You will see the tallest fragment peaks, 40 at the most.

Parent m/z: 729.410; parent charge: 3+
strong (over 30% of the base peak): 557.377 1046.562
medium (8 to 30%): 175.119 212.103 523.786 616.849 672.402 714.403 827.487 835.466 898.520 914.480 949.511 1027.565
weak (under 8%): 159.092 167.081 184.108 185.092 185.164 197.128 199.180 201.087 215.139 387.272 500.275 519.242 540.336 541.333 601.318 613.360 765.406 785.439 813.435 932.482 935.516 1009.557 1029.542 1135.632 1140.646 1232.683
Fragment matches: 175.119 y1, 184.108 int PN-CO, 197.128 b2-H2O, 201.087 int AE, 212.103 int PN, 215.139 b2, 387.272 y3, 500.275 int KEEL, 523.786 y9++, 557.377 y5, 601.318 b5, 672.402 y6, 714.403 b6, 827.487 b7, 835.466 y7, 898.520 b8, 932.482 y8-NH3, 949.511 y8, 1009.557 b9-H2O, 1027.565 b9, 1029.542 y9-NH3, 1046.562 y9, 1140.646 b10
Sequence: LTKEELLAEIPNYDGLIVR, probability 0.99
PTMs: none; Explained intensity: 78%; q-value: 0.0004; Measured neutral mass: 2185.208 Da

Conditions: Sample details: organism: Dichocoenia stokesii; material: coral nubbin (tissue with skeleton). Peptides were generated by digestion with trypsin. Spectra were acquired on Orbitrap Fusion Lumos.